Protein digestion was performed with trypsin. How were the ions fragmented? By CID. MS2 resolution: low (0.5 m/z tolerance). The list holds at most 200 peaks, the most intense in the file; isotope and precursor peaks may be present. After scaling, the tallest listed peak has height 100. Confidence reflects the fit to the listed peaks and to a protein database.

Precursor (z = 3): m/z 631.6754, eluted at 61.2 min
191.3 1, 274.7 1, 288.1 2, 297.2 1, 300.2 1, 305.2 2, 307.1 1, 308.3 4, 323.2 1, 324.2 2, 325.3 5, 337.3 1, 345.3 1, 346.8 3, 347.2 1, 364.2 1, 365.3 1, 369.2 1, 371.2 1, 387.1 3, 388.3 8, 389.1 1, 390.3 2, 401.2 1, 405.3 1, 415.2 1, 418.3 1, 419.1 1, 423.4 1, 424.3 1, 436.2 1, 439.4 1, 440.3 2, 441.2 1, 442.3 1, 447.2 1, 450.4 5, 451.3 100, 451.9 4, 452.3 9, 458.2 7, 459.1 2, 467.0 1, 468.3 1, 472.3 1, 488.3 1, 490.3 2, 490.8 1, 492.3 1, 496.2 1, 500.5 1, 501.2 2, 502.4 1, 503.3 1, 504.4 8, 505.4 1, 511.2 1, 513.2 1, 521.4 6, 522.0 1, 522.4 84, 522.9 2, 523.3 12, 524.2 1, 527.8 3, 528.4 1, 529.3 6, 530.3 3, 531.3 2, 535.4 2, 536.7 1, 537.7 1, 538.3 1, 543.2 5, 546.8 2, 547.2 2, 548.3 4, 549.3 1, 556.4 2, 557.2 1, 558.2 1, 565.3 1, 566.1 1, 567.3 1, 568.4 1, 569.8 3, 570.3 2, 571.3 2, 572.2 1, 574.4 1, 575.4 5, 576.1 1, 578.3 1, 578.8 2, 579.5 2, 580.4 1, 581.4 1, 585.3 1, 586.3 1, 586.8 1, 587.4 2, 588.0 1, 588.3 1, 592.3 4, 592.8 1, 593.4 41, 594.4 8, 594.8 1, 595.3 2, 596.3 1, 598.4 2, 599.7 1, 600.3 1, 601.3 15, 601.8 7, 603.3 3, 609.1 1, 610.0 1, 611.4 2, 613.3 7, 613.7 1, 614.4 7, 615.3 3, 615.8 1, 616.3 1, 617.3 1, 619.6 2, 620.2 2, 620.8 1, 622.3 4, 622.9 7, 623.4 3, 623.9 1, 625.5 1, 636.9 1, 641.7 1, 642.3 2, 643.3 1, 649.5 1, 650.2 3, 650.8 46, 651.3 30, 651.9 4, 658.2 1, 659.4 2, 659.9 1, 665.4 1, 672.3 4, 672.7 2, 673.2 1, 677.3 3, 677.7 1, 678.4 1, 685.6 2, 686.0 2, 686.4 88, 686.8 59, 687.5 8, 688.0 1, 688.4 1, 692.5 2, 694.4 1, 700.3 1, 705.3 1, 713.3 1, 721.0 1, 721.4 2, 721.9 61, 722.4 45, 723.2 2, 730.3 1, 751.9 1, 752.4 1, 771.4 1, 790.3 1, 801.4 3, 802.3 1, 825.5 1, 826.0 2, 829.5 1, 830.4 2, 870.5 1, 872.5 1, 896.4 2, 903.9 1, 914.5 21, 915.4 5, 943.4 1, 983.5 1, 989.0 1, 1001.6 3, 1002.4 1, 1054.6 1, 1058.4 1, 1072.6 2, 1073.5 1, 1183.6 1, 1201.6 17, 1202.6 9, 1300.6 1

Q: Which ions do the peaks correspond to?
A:
  451.3 y1 +K(+304.21)
  522.4 y2 +A
  593.4 y3 +A
  692.5 y4 +V
  346.8 y4++
  490.3 y7++ +SAE
  611.4 y9++ +EI
  543.2 b5
  672.3 b6 +E
  801.4 b7 +E
  914.5 b8 +I
  1001.6 b9 +S
  1072.6 b10 +A
  1201.6 b11 +E
  601.3 b11++
  650.8 b12++ +V
  686.4 b13++ +A
  721.9 b14++ +A
  504.4 y2-H2O
  575.4 y3-H2O
  896.4 b8-H2O
  527.8 b10-H2O++
  592.3 b11-H2O++
  505.4 y2-H2O 13C
  594.4 y3 13C
  802.3 b7 13C
  915.4 b8 13C
  1002.4 b9 13C
  1073.5 b10 13C
  1202.6 b11 13C

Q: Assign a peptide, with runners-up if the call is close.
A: LAETQEEISAEVAAK(+304.21)
Confidence: confident

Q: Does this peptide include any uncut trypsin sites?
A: None were missed.

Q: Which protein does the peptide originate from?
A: Putative RNA-binding protein Luc7-like 2 (LUC7L2, Q9Y383), residues 108 to 122.

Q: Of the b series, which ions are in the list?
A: b5, b6, b7, b8, b9, b10, b11, b12, b13 and b14.